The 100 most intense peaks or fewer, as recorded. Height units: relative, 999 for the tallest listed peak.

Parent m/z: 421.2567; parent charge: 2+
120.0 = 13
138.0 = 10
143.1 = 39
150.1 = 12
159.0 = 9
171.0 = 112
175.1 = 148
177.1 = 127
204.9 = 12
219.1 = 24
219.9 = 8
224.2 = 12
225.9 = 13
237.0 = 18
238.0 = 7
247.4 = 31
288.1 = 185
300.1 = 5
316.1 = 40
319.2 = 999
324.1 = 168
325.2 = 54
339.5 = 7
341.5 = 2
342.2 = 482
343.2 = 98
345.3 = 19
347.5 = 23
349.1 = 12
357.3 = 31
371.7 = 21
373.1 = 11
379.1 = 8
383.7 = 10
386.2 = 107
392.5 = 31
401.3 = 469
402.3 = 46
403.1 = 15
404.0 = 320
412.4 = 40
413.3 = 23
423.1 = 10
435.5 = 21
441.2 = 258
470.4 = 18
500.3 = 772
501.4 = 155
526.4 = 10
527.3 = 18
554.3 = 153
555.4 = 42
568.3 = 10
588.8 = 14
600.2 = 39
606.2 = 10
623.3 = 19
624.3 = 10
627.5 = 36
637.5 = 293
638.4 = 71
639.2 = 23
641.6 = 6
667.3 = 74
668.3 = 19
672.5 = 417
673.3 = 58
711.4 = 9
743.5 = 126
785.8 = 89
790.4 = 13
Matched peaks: 175.1 y1 +R, 288.1 y2 +L, 401.3 y3 +L, 500.3 y4 +V, 637.5 y5 +H, 319.2 y5++, 342.2 b3 +GFH, 441.2 b4 +V, 554.3 b5 +L, 667.3 b6 +L, 324.1 b3-H2O, 177.1 a2, 412.4 precursor-H2O++, 402.3 y3 iso1, 501.4 y4 iso1, 555.4 b5 iso1, 638.4 y5 iso1, 668.3 b6 iso1
Call: GFHVLLR, 99%
PTMs: none
Chemical formula: C40H64N12O8
Theoretical neutral mass: 840.4970 Da
Share of listed intensity explained: 68%
Backbone bonds with an ion: 5 of 6
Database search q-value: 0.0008
Measured neutral mass: 840.499 Da
Termini: one end was not made by the enzyme
Order not fixed by the main ion series: G1-F2

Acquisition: The sample material stems from Cutibacterium granulosum DSM 20700. Proteolysis: trypsin. Instrument used: Orbitrap Fusion Lumos. Fragmentation used: CID. Fragment masses are of low resolution, good to about 0.5 m/z.